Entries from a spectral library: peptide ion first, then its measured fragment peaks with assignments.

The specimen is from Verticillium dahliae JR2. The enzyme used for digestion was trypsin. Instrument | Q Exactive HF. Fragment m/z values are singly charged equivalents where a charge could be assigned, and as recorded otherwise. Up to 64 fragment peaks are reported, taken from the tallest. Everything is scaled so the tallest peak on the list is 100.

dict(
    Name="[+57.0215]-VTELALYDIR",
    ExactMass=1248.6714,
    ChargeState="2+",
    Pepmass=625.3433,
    ms2={
    102.06: (2, "imm. E"),
    107.17: 1,
    110.07: 1,
    120.08: 6,
    129.10: (100, "a1"),
    136.08: (8, "imm. Y"),
    147.11: 1,
    157.13: (2, "int. LA-CO"),
    158.09: (1, "y1-NH3"),
    159.09: 1,
    175.12: (12, "y1"),
    182.08: 2,
    185.13: (20, "int. LA"),
    195.11: 6,
    199.18: 2,
    201.12: (2, "int. DI-CO"),
    203.10: (1, "int. TE-CO"),
    212.14: 6,
    213.09: (2, "int. TE-H2O"),
    213.12: 15,
    214.12: 1,
    215.14: (2, "int. EL-CO"),
    223.11: 1,
    229.12: (1, "int. DI"),
    230.15: (15, "a2"),
    231.10: (2, "int. TE"),
    240.13: (25, "b2-H2O"),
    243.13: (1, "int. EL"),
    258.14: (12, "b2"),
    271.18: (4, "y2-NH3"),
    288.20: (75, "y2"),
    296.16: (1, "int. ELA-H2O"),
    314.17: (1, "int. ELA"),
    324.16: 2,
    342.17: 1,
    344.18: (2, "int. TEL"),
    361.20: 1,
    369.18: (23, "b3-H2O"),
    387.19: (12, "b3"),
    403.23: (4, "y3"),
    415.22: (1, "int. TELA"),
    425.21: 1,
    427.26: (2, "int. ELAL"),
    463.22: (2, "int. ALYD"),
    500.27: (7, "b4"),
    549.26: (2, "y4-NH3"),
    566.29: (7, "y4"),
    679.38: (19, "y5"),
    750.41: (40, "y6"),
    863.50: (33, "y7"),
    974.53: (2, "y8-H2O"),
    992.54: (49, "y8"),
    994.54: 4,
    1037.47: 1,
    1049.57: 1,
    1050.55: 1,
    1093.59: (37, "y9"),
    1103.56: 1
}
)
Assignment confidence: 0.85